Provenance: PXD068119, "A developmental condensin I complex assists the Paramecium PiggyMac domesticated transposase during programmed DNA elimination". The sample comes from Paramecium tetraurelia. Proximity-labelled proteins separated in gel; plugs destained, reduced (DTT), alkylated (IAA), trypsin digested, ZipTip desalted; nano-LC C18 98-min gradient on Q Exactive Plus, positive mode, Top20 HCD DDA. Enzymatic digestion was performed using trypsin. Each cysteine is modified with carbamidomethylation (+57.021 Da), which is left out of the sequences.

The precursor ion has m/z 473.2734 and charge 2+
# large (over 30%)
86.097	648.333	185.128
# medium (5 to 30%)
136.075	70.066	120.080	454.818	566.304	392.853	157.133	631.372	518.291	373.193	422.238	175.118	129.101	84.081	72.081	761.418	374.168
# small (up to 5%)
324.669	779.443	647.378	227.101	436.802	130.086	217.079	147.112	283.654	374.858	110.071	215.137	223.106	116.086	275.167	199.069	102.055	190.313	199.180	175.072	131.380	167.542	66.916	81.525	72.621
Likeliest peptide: LALPEFQK (prob. 0.95)
Modified residues: none
Chemical formula: C45H72N10O12
Monoisotopic mass: 944.5331 Da
Explained intensity: 62%
Cleavages seen: 5 of 7
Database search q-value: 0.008
Measured neutral mass: 944.532 Da
Residues whose order the peaks leave open: L1-A2, P4-E5
Ions assigned: 147.112 y1 +K; 275.167 y2 +Q; 422.238 y3 +F; 648.333 y5 +PE; 324.669 y5 2+; 761.418 y6 +L; 185.128 b2 +LA; 129.101 y1-H2O; 130.086 y1-NH3; 157.133 a2; 227.101 int PE; 374.168 int PEF; 70.066 imm P; 84.081 imm K-NH3; 86.097 imm L/I; 102.055 imm E; 120.080 imm F